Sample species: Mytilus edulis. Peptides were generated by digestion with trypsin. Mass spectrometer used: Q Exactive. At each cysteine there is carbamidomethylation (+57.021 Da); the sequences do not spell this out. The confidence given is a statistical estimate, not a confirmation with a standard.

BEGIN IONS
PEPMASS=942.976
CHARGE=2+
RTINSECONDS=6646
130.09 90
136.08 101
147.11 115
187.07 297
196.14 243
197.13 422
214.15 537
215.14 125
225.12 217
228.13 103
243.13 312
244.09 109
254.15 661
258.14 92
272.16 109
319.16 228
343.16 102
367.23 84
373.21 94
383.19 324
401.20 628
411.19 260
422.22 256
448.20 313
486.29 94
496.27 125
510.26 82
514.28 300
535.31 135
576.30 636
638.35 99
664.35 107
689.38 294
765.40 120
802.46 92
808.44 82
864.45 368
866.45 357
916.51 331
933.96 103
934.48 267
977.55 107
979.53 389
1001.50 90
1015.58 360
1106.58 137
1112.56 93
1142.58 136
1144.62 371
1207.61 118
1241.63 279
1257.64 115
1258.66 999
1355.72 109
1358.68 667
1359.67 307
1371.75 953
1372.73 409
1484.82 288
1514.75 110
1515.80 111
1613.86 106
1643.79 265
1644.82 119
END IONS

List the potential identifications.
QIEGVTDYLTTEISTSK (0.99)

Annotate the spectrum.
y12 (1358.68) | a2 (214.15) | y9 (979.53) | y8 (866.45) | parent-NH3²⁺ (934.48) | y15 (1643.79) | b4-NH3 (411.19) | y4 (422.22) | b2-NH3 (225.12) | y10 (1142.58) | y5 (535.31) | y7 (765.40) | y1 (147.11) | y11 (1257.64) | y14 (1514.75) | y6 (664.35) | parent-H2O²⁺ (933.96) | immonium Y (136.08) | internal GVT (258.14) | y1-NH3 (130.09) | b9-H2O (1001.50) | b5-NH3 (510.26)
Probably mixed in: GTIEILNEVNLIKEGDK [z=2] - b3 (272.16) | y3 (319.16) | b4 (401.20) | y4 (448.20) | b5 (514.28) | y5 (576.30) | y6 (689.38) | y8 (916.51) | y9 (1015.58) | y10 (1144.62) | y11 (1258.66) | y12 (1371.75) | y14 (1613.86)